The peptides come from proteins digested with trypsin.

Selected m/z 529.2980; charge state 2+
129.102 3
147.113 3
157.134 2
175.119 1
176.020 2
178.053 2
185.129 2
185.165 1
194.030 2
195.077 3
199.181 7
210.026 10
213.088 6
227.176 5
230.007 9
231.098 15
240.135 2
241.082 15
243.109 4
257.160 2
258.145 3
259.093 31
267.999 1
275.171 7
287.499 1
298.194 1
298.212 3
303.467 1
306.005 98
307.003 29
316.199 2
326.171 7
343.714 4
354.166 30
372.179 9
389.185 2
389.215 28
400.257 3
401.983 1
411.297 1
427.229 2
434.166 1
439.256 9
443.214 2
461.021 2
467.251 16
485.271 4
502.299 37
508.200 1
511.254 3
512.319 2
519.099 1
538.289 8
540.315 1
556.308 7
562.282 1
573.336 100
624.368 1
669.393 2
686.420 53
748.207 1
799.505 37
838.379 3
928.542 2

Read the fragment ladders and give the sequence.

Precursor m/z 529.2980, charge 2+, neutral mass 1056.581 Da.

y ladder as read from the C-terminus, with water plus a proton (19.018) as the base:
y1 147.113: +128.095 = K
y2 275.171: +128.058 = Q
y3 389.215: +114.044 = N
y4 502.299: +113.084 = L/I
y5 573.336: +71.037 = A
y6 686.420: +113.084 = L/I
y7 799.505: +113.085 = L/I
y8 928.542: +129.037 = E
Delta mass, final y ion to intact peptide (MH+): 129.05 = E

The b series is read from the N-terminus and starts from a proton (1.007):
b2 259.093: +258.086 = a gap consistent with E + E
b3 372.179: +113.086 = L/I

The peptide comes out as EELLAINQK, calculated mass 1056.582 Da. The ladders do not distinguish L from I.

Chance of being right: 99%
Assignments:
147.113 y(1)
275.171 y(2)
389.215 y(3)
502.299 y(4)
573.336 y(5)
686.420 y(6)
343.714 y(6)^2+
799.505 y(7)
400.257 y(7)^2+
928.542 y(8)
259.093 b(2)
372.179 b(3)
129.102 y(1)-H2O
257.160 y(2)-H2O
258.145 y(2)-NH3
485.271 y(4)-NH3
241.082 b(2)-H2O
354.166 b(3)-H2O
467.251 b(4)-H2O
538.289 b(5)-H2O
231.098 a(2)
157.134 internal LA-CO
185.129 internal LA
199.181 internal LL-CO
227.176 internal LL
243.109 internal NQ
298.212 internal LLA
411.297 internal LLAI
427.229 internal AINQ